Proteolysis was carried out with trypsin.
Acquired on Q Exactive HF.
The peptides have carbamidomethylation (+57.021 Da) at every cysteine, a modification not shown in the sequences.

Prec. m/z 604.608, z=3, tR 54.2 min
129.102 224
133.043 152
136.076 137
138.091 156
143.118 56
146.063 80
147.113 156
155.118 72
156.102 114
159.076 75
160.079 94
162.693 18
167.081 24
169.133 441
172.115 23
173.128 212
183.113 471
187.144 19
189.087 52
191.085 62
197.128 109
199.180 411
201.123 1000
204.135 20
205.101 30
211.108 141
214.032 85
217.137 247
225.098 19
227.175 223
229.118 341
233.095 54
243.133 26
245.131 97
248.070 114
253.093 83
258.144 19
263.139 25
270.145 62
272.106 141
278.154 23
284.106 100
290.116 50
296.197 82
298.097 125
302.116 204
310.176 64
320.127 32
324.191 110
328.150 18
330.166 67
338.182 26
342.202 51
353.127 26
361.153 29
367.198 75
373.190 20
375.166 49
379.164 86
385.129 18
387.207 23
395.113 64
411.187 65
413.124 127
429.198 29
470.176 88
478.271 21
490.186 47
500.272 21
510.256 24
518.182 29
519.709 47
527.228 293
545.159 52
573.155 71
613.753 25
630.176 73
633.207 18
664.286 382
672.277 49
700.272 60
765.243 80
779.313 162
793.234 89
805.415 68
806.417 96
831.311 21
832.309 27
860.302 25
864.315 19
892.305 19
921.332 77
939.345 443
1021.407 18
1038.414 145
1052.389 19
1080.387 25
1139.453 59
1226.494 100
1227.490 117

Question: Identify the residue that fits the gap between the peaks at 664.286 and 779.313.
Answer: It works out to 115.027, which fits aspartate (D) (residue mass 115.027).

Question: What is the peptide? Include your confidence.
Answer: EVIIMSTVCDHCGYK
Estimated confidence: 99%

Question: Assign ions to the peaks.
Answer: 201.123: a2, 939.345: y7, 664.286: y5, 229.118: b2, 527.228: y4, 129.102: y1-H2O, 302.116: int. MST-H2O, 779.313: y6, 147.113: y1, 133.043: immonium C(cam), 1038.414: y8, 211.108: b2-H2O, 136.076: immonium Y, 413.124: int. CDH, 1227.490: y10 iso1, 324.191: b3-H2O, 1226.494: y10, 470.176: y7²⁺, 921.332: y7-H2O, 367.198: y3, 573.155: int. CDHC, 310.176: y2, 1139.453: y9, 342.202: b3, 519.709: y8²⁺, 320.127: int. MST, 361.153: int. TVC, 518.182: int. HCGY, 613.753: y10²⁺

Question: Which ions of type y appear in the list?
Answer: y1, y2, y3, y4, y5, y6, y7, y8, y9 and y10.

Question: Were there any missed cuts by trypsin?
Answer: None present.

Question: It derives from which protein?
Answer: Zinc finger chaperone ZPR1 (ZPR1, P53303), residues 316 to 330.

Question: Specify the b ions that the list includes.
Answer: b2 and b3.